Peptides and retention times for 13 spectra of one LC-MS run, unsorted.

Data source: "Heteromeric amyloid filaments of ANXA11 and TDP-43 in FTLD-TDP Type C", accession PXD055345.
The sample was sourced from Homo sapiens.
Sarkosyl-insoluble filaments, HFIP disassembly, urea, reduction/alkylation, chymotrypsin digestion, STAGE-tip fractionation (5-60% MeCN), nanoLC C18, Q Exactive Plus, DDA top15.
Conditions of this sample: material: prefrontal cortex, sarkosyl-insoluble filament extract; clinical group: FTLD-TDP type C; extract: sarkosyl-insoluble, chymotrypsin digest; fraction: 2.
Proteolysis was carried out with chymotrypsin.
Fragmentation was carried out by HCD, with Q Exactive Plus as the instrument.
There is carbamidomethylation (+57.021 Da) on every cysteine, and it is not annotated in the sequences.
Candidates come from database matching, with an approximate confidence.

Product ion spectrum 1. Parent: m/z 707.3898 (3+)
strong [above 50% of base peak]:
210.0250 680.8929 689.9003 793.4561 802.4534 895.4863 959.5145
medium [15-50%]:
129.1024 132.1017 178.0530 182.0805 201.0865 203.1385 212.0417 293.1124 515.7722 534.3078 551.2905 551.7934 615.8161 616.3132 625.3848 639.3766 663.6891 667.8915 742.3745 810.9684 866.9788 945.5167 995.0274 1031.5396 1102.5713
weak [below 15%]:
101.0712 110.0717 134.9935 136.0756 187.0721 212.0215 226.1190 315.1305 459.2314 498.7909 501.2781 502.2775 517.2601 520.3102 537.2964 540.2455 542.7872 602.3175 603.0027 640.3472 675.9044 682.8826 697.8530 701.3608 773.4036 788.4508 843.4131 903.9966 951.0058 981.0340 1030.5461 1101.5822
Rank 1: RRLKEQGQAPITPQQ[+0.9840]GQAL - 0.98
Peak labels: 802.4534 = b14++, 689.9003 = b12++, 959.5145 = b17++, 793.4561 = b14-H2O++, 680.8929 = b12-H2O++, 895.4863 = b16++, 639.3766 = b11++, 132.1017 = y1+, 534.3078 = b9++, 203.1385 = y2+, 742.3745 = y7+, 995.0274 = b18++, 866.9788 = b15++, 315.1305 = internal-EQG, 101.0712 = Imm-Q, 843.4131 = y8+, 226.1190 = internal-PQ, 498.7909 = b8++, 187.0721 = internal-Q[+0.9840]G, 951.0058 = b17-NH3++, 517.2601 = y5+
RT (min): 40.0

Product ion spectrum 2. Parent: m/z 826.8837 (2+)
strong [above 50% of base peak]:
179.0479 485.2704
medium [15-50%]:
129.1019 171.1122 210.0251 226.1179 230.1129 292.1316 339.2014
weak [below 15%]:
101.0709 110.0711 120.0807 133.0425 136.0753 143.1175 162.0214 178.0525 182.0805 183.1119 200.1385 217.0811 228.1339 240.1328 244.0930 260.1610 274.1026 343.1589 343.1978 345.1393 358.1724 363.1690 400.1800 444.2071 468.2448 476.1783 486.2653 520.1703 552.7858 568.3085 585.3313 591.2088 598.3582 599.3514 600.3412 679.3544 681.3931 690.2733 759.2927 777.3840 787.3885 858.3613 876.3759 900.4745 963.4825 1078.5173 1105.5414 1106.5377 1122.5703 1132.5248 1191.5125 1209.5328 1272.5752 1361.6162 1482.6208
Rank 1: VAGDTMDSVKQSAALC - 0.99
Peak labels: 179.0479 = y1+, 292.1316 = y2+, 171.1122 = b2+, 230.1129 = internal-SAA, 143.1175 = a2+, 343.1589 = b4+, 133.0425 = Imm-C(cam), 777.3840 = y7+, 343.1978 = internal-SAAL, 1078.5173 = y10+, 228.1339 = b3+, 963.4825 = y9+, 101.0709 = Imm-Q, 858.3613 = b9-H2O+, 759.2927 = b8-H2O+, 244.0930 = internal-AGD, 444.2071 = b5+, 876.3759 = b9+, 690.2733 = b7+, 274.1026 = internal-GDT, 358.1724 = internal-QSAA, 1132.5248 = b11+, 363.1690 = y3+, 200.1385 = a3+, 1272.5752 = b13-H2O+, 345.1393 = internal-AGDT
RT (min): 52.0

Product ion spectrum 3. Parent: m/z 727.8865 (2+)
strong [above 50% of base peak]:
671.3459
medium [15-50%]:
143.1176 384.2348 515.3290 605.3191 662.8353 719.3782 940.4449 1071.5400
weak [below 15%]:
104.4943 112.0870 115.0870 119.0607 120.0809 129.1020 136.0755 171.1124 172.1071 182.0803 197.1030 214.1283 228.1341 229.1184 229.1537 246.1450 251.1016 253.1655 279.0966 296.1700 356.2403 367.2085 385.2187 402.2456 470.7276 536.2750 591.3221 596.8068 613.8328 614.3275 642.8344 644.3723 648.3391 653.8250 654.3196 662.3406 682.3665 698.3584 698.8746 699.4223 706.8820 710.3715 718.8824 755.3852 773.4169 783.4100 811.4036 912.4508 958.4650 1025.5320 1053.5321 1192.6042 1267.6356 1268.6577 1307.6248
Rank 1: AVGRPSNEELRNL - 0.99
Peak labels: 1071.5400 = y9+, 515.3290 = y4+, 940.4449 = b9+, 384.2348 = b4+, 719.3782 = prec-NH3++, 605.3191 = b11++, 143.1176 = a2+, 171.1124 = b2+, 718.8824 = prec-H2O++, 662.3406 = b12++, 811.4036 = b8+, 614.3275 = y10++, 644.3723 = y5+, 1053.5321 = b10+, 536.2750 = y9++, 1267.6356 = y11-NH3+, 402.2456 = y3+, 912.4508 = a9+, 367.2085 = b4-NH3+, 1192.6042 = b11-NH3+, 385.2187 = y3-NH3+, 596.8068 = b11-NH3++, 246.1450 = y2+, 653.8250 = b12-NH3++, 470.7276 = b9++, 229.1184 = y2-NH3+, 773.4169 = y6+, 783.4100 = a8+, 112.0870 = Imm-R-NH3, 642.8344 = y11++, 682.3665 = b7+, 228.1341 = b3+, 356.2403 = a4+, 1025.5320 = a10+, 214.1283 = internal-GR
RT (min): 75.5

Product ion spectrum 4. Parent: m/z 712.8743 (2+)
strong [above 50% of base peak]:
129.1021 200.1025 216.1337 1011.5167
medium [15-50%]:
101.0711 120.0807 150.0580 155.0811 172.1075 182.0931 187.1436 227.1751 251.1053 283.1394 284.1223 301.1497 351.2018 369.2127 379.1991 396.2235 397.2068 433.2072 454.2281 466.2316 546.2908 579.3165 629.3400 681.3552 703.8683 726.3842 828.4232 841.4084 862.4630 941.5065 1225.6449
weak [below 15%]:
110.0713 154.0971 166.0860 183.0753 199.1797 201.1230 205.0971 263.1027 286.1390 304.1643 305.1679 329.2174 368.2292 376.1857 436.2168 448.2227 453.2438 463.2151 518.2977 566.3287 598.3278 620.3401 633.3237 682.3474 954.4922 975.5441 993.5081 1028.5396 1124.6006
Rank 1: QATIGIDFLSKTM - 0.99
Peak labels: 216.1337 = internal-SK, 200.1025 = b2+, 1011.5167 = y9+, 172.1075 = a2+, 283.1394 = b3-H2O+, 379.1991 = y3+, 120.0807 = Imm-F, 466.2316 = y4+, 454.2281 = b5-NH3+, 301.1497 = b3+, 251.1053 = y2+, 841.4084 = y7+, 1225.6449 = y11+, 397.2068 = b4-NH3+, 284.1223 = b3-NH3+, 182.0931 = b2-H2O+, 703.8683 = prec-H2O++, 828.4232 = b8-H2O+, 726.3842 = y6+, 681.3552 = b7-H2O+, 396.2235 = b4-H2O+, 629.3400 = b12-H2O++, 433.2072 = internal-GIDF, 101.0711 = a1+, 941.5065 = b9-H2O+, 150.0580 = y1+, 579.3165 = y5+, 1124.6006 = y10+, 376.1857 = internal-IDF, 183.0753 = b2-NH3+, 1028.5396 = b10-H2O+, 566.3287 = b6-H2O+, 453.2438 = b5-H2O+, 201.1230 = internal-LS, 329.2174 = internal-LSK, 463.2151 = internal-DFLS, 286.1390 = internal-GID, 954.4922 = y8+, 448.2227 = y4-H2O+, 263.1027 = internal-DF, 993.5081 = y9-H2O+
RT (min): 96.5

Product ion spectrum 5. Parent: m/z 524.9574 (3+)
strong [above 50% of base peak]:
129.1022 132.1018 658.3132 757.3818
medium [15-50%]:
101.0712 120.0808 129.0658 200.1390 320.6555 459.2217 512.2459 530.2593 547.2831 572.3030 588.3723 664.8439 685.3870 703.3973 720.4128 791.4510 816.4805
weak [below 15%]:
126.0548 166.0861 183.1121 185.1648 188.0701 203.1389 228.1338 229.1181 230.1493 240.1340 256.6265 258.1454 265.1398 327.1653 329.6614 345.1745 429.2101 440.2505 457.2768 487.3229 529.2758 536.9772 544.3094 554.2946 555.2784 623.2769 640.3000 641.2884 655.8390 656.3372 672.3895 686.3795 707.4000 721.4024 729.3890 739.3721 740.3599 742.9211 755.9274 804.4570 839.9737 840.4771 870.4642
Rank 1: KADGGTQVIDTKNIL - 0.99
Peak labels: 658.3132 = b7+, 132.1018 = y1+, 757.3818 = b8+, 703.3973 = y6+, 320.6555 = b7-H2O++, 685.3870 = y6-H2O+, 512.2459 = b6-H2O+, 816.4805 = y7+, 588.3723 = y5+, 664.8439 = b13++, 101.0712 = Imm-Q, 530.2593 = b6+, 459.2217 = internal-DTKN, 200.1390 = b2+, 640.3000 = b7-H2O+, 256.6265 = b6-H2O++, 230.1493 = internal-TK, 228.1338 = internal-QV, 345.1745 = internal-DTK, 729.3890 = a8+, 487.3229 = y4+, 740.3599 = b8-NH3+, 641.2884 = b7-NH3+, 656.3372 = b13-NH3++, 229.1181 = internal-ID, 329.6614 = b7++, 457.2768 = internal-TKNI, 429.2101 = b5+, 870.4642 = b9+, 327.1653 = internal-DTK-H2O, 183.1121 = b2-NH3+, 655.8390 = b13-H2O++, 739.3721 = b8-H2O+
RT (min): 65.0

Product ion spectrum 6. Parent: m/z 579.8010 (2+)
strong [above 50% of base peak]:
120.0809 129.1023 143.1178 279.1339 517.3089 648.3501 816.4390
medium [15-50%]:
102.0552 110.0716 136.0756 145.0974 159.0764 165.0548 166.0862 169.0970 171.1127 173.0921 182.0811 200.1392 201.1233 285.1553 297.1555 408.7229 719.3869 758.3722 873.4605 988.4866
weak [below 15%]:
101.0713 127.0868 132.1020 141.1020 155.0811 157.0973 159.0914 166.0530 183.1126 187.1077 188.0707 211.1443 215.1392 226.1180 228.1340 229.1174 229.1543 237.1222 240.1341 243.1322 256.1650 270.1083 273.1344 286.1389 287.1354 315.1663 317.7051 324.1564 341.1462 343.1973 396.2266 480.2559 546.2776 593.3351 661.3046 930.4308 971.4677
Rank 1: GLDGPAMGARTL - 0.99
Peak labels: 143.1178 = a2+, 517.3089 = y5+, 648.3501 = y6+, 816.4390 = y8+, 873.4605 = y9+, 171.1127 = b2+, 988.4866 = y10+, 408.7229 = y8++, 719.3869 = y7+, 132.1020 = y1+, 215.1392 = y2-H2O+, 286.1389 = b3+, 226.1180 = internal-GPA, 270.1083 = internal-DGP, 971.4677 = y10-NH3+, 341.1462 = internal-DGPA
RT (min): 60.0

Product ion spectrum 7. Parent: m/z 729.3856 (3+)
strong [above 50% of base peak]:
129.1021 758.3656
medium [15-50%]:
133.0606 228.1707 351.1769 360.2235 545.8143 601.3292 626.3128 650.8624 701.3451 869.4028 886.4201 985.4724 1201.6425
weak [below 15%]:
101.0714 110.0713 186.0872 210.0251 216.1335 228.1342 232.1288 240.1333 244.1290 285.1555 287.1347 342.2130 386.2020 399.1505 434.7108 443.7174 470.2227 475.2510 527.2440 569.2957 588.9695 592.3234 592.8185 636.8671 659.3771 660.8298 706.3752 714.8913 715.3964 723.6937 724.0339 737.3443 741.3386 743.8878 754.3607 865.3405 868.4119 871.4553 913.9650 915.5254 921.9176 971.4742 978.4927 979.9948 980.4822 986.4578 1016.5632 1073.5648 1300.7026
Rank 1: VKNTSKGTVTGQVQGPEDKVN - 0.99
Peak labels: 758.3656 = y7+, 601.3292 = b12++, 869.4028 = y8-NH3+, 701.3451 = y6+, 1201.6425 = b12+, 133.0606 = y1+, 650.8624 = b13++, 228.1707 = b2+, 886.4201 = y8+, 351.1769 = y6++, 360.2235 = y3+, 979.9948 = y19++, 434.7108 = y8-H2O++, 915.5254 = b9+, 569.2957 = internal-PEDKV, 475.2510 = y4+, 101.0714 = Imm-Q, 715.3964 = b14++ isotope, 714.8913 = b14++, 186.0872 = internal-GQ, 592.8185 = b12-NH3++, 244.1290 = internal-DK, 386.2020 = internal-VTGQ, 342.2130 = b3+, 868.4119 = y8-H2O+, 741.3386 = y7-NH3+, 470.2227 = internal-PEDK, 287.1347 = internal-TGQ, 706.3752 = b14-NH3++, 592.3234 = b12-H2O++, 216.1335 = internal-SK, 399.1505 = internal-GPED, 285.1555 = internal-GQV, 971.4742 = y19-NH3++, 443.7174 = y8++, 1016.5632 = b10+, 232.1288 = y2+, 228.1342 = internal-QV, 913.9650 = b18++
RT (min): 21.9

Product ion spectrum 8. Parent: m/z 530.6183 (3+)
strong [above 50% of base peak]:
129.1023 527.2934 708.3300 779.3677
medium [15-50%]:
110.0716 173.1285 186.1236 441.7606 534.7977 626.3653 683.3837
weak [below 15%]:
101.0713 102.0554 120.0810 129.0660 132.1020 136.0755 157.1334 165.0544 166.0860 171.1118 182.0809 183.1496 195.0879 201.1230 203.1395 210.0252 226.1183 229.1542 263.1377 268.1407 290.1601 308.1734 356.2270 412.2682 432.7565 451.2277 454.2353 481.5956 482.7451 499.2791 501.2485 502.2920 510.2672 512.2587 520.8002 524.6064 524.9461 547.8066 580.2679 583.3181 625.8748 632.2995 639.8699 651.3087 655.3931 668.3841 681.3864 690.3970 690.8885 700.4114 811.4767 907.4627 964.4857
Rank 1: RLAADVGKAGAEREF - 0.99
Peak labels: 527.2934 = b5+, 779.3677 = y7+, 708.3300 = y6+, 683.3837 = b7+, 186.1236 = internal-GK, 626.3653 = b6+, 441.7606 = b9++, 120.0810 = Imm-F, 482.7451 = y9++, 166.0860 = y1+, 454.2353 = y8++, 432.7565 = b9-H2O++, 101.0713 = internal-AG-CO, 651.3087 = y5+, 226.1183 = y3++, 811.4767 = b8+, 580.2679 = y4+, 964.4857 = y9+, 510.2672 = b5-NH3+, 907.4627 = y8+, 451.2277 = y3+, 102.0554 = Imm-E, 524.9461 = prec-NH3+++, 412.2682 = b4+, 129.0660 = internal-AG, 356.2270 = internal-VGKA
RT (min): 39.4

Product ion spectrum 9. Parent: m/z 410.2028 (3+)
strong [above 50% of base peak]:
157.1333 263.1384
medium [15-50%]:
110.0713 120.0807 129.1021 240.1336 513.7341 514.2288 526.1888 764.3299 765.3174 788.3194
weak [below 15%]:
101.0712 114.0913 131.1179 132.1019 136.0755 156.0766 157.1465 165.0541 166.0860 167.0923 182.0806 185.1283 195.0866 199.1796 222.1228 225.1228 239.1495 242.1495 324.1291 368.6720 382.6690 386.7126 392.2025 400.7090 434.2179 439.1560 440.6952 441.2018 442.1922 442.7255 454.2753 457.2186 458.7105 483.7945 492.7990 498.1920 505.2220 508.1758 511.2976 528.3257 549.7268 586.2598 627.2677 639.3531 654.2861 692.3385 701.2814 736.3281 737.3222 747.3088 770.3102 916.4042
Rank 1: AIQKSDEGHPF - 0.99
Peak labels: 157.1333 = a2+, 263.1384 = y2+, 514.2288 = y9-NH3++, 788.3194 = y7+, 513.7341 = y9-H2O++, 110.0713 = Imm-H, 120.0807 = Imm-F, 185.1283 = b2+, 457.2186 = y4+, 324.1291 = internal-EGH, 586.2598 = y5+, 458.7105 = y8++, 101.0712 = Imm-Q, 166.0860 = y1+, 242.1495 = internal-IQ, 195.0866 = internal-GH, 439.1560 = internal-DEGH, 701.2814 = y6+, 167.0923 = internal-GH-CO, 770.3102 = y7-H2O+
RT (min): 24.8

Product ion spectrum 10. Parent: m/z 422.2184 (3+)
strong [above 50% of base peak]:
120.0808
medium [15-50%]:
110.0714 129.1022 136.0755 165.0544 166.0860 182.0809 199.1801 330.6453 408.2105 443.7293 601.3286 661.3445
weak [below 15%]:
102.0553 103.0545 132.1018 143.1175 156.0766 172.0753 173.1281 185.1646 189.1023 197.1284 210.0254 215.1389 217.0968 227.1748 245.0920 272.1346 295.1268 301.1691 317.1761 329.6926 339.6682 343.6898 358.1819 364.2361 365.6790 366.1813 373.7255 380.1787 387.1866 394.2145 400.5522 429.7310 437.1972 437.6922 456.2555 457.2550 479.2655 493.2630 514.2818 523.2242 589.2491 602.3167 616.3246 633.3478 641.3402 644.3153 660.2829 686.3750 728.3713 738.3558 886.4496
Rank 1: IIHGQHEAVNF - 0.99
Peak labels: 120.0808 = Imm-F, 408.2105 = b7++, 443.7293 = b8++, 166.0860 = y1+, 199.1801 = a2+, 110.0714 = Imm-H, 343.6898 = b6++, 493.2630 = b9++, 886.4496 = b8+, 364.2361 = b3+, 102.0553 = Imm-E, 227.1748 = b2+, 686.3750 = b6+
RT (min): 38.6

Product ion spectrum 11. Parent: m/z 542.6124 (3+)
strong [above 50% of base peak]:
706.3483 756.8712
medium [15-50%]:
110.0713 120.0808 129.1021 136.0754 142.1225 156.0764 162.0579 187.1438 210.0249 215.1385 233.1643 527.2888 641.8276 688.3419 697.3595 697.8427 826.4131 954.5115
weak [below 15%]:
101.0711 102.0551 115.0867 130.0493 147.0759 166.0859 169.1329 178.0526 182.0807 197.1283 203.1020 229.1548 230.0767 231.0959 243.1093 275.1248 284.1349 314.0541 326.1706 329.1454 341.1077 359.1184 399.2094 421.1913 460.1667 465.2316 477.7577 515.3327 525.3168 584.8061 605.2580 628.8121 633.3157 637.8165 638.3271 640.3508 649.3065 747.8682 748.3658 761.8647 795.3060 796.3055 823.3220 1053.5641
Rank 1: ITENDVKEGLQRSH - 0.99
Peak labels: 756.8712 = y13++, 706.3483 = y12++, 187.1438 = a2+, 110.0713 = Imm-H, 641.8276 = y11++, 826.4131 = y7+, 527.2888 = y9++, 954.5115 = y8+, 215.1385 = b2+, 156.0764 = y1+, 197.1283 = b2-H2O+, 477.7577 = y8++, 748.3658 = y13-NH3++, 460.1667 = internal-TEND, 102.0551 = Imm-E, 231.0959 = internal-TE, 747.8682 = y13-H2O++, 203.1020 = internal-TE-CO, 584.8061 = y10++, 633.3157 = y11-NH3++, 359.1184 = internal-END, 465.2316 = b8++, 399.2094 = y3+, 341.1077 = internal-END-H2O, 243.1093 = y2+, 640.3508 = y5+, 329.1454 = internal-NDV, 326.1706 = b3-H2O+, 101.0711 = Imm-Q, 230.0767 = internal-ND
RT (min): 35.9

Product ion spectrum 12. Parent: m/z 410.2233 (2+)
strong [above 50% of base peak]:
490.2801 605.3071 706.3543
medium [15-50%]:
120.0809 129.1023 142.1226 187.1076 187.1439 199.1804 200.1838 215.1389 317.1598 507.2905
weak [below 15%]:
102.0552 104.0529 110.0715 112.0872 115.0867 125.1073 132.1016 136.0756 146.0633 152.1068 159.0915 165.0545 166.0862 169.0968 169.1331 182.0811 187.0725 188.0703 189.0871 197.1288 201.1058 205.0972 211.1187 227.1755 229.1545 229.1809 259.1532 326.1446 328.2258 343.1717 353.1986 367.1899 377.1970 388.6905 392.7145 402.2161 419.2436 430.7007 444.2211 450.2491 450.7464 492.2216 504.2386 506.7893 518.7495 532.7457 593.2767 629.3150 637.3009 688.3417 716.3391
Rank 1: LTDARML - 0.99
Peak labels: 605.3071 = y5+, 490.2801 = y4+, 706.3543 = y6+, 187.1439 = a2+, 215.1389 = b2+, 104.0529 = Imm-M, 343.1717 = internal-DAR, 132.1016 = y1+, 688.3417 = b6+, 419.2436 = y3+, 112.0872 = Imm-R-NH3, 197.1288 = b2-H2O+, 402.2161 = y3-NH3+, 187.0725 = internal-DA, 444.2211 = internal-TDAR
RT (min): 42.9

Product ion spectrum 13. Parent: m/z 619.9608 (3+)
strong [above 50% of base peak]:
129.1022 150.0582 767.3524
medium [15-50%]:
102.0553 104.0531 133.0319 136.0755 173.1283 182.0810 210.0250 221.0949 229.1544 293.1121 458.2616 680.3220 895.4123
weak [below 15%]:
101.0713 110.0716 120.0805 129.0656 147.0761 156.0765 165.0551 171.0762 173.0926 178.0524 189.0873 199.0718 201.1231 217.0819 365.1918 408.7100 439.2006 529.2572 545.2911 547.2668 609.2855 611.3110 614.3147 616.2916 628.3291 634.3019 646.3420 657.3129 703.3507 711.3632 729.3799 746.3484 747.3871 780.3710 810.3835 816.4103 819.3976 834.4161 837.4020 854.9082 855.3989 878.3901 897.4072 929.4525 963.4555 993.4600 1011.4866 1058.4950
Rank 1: SLKESTTSEQSARMTAM - 0.99
Peak labels: 150.0582 = y1+, 767.3524 = y7+, 173.1283 = a2+, 102.0553 = Imm-E, 895.4123 = y8+, 221.0949 = y2+, 104.0531 = Imm-M, 680.3220 = y6+, 458.2616 = b4+, 201.1231 = b2+, 810.3835 = b15-H2O++, 609.2855 = y5+, 703.3507 = b13++, 217.0819 = internal-ES, 101.0713 = Imm-Q, 747.3871 = b7+, 439.2006 = y8-H2O++, 173.0926 = internal-TA, 819.3976 = b15++, 189.0873 = internal-ST, 878.3901 = y8-NH3+, 646.3420 = b6+, 816.4103 = b8-H2O+, 729.3799 = b7-H2O+, 628.3291 = b6-H2O+, 199.0718 = internal-ES-H2O, 365.1918 = b7-H2O++, 834.4161 = b8+, 963.4555 = b9+, 616.2916 = b12-H2O++, 545.2911 = b5+, 171.0762 = internal-ST-H2O, 408.7100 = b8-H2O++, 854.9082 = b16++
RT (min): 36.0